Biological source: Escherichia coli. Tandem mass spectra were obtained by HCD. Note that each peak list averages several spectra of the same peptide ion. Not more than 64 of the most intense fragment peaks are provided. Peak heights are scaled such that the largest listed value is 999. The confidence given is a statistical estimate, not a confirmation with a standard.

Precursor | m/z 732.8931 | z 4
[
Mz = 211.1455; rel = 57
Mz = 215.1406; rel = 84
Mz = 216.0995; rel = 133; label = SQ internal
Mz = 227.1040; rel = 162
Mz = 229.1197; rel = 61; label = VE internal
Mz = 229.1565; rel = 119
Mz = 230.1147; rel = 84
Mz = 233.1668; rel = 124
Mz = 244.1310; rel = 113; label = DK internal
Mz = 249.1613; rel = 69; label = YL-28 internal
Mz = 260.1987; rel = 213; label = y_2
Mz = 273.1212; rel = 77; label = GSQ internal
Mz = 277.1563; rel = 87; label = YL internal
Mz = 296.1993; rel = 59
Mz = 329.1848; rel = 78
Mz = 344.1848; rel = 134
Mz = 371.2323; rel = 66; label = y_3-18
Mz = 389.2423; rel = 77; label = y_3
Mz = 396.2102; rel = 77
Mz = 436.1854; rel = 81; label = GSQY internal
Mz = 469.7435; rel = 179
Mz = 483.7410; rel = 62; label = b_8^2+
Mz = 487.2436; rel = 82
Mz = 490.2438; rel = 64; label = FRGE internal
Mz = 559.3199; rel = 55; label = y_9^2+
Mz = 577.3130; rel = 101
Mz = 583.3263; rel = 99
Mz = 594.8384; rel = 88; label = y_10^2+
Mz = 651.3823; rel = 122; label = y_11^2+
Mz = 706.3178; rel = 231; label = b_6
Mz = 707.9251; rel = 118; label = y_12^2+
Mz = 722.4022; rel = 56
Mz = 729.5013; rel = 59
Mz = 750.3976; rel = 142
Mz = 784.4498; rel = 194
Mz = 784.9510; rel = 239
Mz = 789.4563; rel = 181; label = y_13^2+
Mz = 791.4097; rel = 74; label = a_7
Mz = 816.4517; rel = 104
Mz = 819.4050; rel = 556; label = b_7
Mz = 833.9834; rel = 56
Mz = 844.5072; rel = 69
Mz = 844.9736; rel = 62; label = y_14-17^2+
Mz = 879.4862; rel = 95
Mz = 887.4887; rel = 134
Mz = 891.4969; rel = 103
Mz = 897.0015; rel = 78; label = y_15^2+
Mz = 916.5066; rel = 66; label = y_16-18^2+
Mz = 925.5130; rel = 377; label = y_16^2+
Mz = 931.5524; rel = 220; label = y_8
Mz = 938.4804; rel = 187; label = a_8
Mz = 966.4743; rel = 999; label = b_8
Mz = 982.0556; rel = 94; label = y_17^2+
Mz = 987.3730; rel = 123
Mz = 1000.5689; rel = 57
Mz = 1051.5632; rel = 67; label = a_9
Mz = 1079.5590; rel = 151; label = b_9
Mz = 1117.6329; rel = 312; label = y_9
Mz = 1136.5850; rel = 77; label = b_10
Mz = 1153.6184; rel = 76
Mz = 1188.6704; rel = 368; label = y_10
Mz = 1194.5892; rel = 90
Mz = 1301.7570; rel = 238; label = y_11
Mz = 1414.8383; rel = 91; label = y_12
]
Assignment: TDFRGELFIGSQYLLAWSDKLVELK (0.99)
Monoisotopic mass: 2927.5433 Da
Explained intensity: 66%
Taxon: Escherichia coli